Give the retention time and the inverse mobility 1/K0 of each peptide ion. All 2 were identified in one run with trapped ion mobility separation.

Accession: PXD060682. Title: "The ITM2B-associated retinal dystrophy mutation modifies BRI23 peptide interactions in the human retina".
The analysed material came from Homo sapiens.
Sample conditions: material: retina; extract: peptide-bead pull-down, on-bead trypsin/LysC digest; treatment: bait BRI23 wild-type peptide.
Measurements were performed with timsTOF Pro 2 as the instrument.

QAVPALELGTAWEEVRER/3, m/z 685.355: 37.6 min, 1/K0 1.005
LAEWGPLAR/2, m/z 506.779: 28.2 min, 1/K0 0.846